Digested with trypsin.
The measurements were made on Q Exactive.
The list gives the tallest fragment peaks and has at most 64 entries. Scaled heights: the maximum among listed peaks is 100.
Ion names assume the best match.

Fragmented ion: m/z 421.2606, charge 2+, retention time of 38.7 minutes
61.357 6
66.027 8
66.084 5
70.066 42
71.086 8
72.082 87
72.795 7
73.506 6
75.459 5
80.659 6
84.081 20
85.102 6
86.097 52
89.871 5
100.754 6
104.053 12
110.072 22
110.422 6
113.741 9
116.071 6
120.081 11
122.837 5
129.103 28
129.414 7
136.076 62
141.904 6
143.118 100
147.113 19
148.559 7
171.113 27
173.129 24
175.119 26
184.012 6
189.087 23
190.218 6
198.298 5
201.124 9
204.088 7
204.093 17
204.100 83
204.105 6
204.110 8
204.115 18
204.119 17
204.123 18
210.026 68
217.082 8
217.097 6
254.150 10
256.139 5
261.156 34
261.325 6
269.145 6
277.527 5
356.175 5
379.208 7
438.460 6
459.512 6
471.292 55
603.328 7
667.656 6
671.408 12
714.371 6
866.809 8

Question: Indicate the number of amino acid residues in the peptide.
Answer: It contains 8 residues.

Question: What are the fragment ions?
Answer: 147.113 = y1 +K, 261.156 = y2 +N, 471.292 = y4 +PI, 671.408 = y6 +TV, 171.113 = b2 +AV, 129.103 = y1-H2O, 254.150 = b3-H2O, 143.118 = a2, 70.066 = immonium P, 72.082 = immonium V, 84.081 = immonium K-NH3, 86.097 = immonium L/I

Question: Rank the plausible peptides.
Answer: AVTVPINK, probability 90%

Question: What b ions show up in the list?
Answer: b2.